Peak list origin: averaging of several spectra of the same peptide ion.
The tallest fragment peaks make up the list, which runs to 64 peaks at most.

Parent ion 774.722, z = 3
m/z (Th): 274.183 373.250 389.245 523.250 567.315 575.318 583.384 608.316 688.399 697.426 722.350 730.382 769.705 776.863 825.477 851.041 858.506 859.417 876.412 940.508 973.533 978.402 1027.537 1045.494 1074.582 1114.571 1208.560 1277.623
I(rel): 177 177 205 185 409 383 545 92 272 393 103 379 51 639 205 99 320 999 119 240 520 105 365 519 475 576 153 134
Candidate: REPALYEWYSSDQNPLVVR
Confidence: almost certain
PTMs: none | Formula: C105H156N28O32 | Theoretical neutral mass: 2321.1440 Da | Share of listed intensity explained: 62% | Backbone bonds with an ion: 12 of 18 | Order not shown by the fragments: R1-L5, P15-L16, V18-R19
Peak annotations: 859.417 [b7], 1114.571 [y10], 583.384 [y5], 1045.494 [b8], 567.315 [b5], 697.426 [y6], 730.382 [b6], 1027.537 [y9], 940.508 [y8], 825.477 [y7], 523.250 [b8++], 373.250 [y3], 274.183 [y2], 1208.560 [b9], 1277.623 [y11]

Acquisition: The sample derives from Zea mays. Peptide fragmentation: CID.